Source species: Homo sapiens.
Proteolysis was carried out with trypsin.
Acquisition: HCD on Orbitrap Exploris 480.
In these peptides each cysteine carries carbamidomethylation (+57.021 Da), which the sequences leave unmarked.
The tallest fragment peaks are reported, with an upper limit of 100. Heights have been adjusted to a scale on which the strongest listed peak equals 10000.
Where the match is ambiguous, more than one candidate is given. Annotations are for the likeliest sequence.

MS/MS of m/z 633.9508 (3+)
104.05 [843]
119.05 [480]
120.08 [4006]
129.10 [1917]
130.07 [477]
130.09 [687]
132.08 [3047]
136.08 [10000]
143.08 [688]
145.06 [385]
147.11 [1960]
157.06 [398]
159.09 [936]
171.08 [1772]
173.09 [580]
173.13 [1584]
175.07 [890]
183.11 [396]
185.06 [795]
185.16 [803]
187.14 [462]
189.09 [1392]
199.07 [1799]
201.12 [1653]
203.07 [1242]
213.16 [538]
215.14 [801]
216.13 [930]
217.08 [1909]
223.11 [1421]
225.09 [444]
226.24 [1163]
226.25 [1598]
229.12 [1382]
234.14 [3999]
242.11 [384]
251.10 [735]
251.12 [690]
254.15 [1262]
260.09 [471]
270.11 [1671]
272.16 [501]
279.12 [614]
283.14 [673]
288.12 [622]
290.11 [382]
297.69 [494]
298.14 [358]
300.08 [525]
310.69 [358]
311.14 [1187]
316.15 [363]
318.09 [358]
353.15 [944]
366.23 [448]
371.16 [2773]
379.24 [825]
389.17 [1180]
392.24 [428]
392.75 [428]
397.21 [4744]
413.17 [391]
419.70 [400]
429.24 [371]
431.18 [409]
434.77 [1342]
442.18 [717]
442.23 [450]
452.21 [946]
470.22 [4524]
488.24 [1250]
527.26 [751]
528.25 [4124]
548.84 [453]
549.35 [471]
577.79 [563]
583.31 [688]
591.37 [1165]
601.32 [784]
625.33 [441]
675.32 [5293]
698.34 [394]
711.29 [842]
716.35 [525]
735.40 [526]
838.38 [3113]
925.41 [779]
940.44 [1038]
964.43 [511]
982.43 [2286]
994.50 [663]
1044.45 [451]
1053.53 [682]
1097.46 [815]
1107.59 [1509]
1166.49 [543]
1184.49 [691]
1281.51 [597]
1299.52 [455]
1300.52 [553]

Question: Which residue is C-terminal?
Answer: That is lysine (K).

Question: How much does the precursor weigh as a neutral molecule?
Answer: It is 1898.831 Da, since (m/z − 1.00728) × 3 gives that value.

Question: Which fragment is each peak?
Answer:
104.05  imm. M
120.08  imm. F
129.10  y1-H2O+
130.09  y1-NH3+
136.08  imm. Y
145.06  internal-GS
147.11  y1+
173.09  internal-TA
173.13  internal-TV-CO
175.07  internal-DS-CO
183.11  internal-TV-H2O
185.06  internal-DS-H2O
185.16  internal-VL-CO
189.09  a2+
199.07  b2-H2O+
201.12  internal-TV
203.07  internal-DS
213.16  internal-VL
216.13  y2-H2O+
217.08  b2+
223.11  internal-SY-CO
229.12  internal-LD
234.14  y2+
251.10  internal-SY
251.12  internal-FM-CO
254.15  internal-ATV-H2O
260.09  internal-SDG
270.11  b3-H2O+
272.16  internal-ATV
279.12  internal-FM
283.14  internal-YF-CO
288.12  b3+
298.14  internal-LDS-H2O
300.08  internal-DSD-H2O
311.14  internal-YF
316.15  internal-LDS
318.09  internal-DSD
371.16  b4-H2O+
389.17  b4+
397.21  y3+
419.70  y6++
429.24  internal-TVLD
431.18  internal-LDSD
442.18  internal-YFM
470.22  b5-H2O+
488.24  b5+
528.25  y4+
583.31  b6-H2O+
601.32  b6+
675.32  y5+
698.34  b7-H2O+
716.35  b7+
838.38  y6+
925.41  y7+
964.43  y8-H2O+
982.43  y8+
1044.45  b11-H2O+
1097.46  y9+
1166.49  y10-H2O+
1184.49  y10+
1281.51  y11-H2O+
1299.52  y11+
1300.52  y11+ isotope

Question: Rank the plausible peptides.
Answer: N(deam)TATVLDSDGSYFMYSK, 0.99

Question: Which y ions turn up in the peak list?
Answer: y1, y2, y3, y4, y5, y6, y7, y8, y9, y10 and y11.

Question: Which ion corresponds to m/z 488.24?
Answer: Assignment for m/z 488.24: b5+, i.e. the first 5 residues (NTATV), charge 1+.

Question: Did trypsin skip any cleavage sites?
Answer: Missed sites: 0.